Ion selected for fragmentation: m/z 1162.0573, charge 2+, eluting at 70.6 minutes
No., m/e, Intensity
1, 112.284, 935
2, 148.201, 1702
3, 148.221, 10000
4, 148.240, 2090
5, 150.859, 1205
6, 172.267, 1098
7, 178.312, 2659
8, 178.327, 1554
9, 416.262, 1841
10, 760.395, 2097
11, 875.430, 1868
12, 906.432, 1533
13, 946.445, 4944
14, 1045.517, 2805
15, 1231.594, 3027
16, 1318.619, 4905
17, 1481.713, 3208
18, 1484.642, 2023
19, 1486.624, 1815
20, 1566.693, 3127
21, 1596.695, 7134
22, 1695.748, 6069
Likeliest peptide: LDGQTLVDYSADVADQSELQR - good, 90%
Formula: C97H155N27O39 | Calculated mass: 2322.0975 Da | Error: +1.1 ppm | Explained intensity: 47% | Protein: Proteophosphoglycan ppg4 (FGENESH: predicted gene_7.97, A0A0K3CKW8) | Location: 546-566 | Order not fixed by the main ion series: L1-V7, A11-D12, Q16-E18, L19-R21
Peak assignments: y3 at 416.262 | y6 at 760.395 | y7 at 875.430 | y8 at 946.445 | y9 at 1045.517 | y11 at 1231.594 | y12 at 1318.619 | y13 at 1481.713 | y14 at 1596.695

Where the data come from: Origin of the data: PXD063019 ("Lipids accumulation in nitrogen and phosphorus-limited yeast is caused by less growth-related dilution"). Organisms in this study: Yarrowia lipolytica and Rhodotorula toruloides. Digestion protease: trypsin. Fragmentation method: HCD.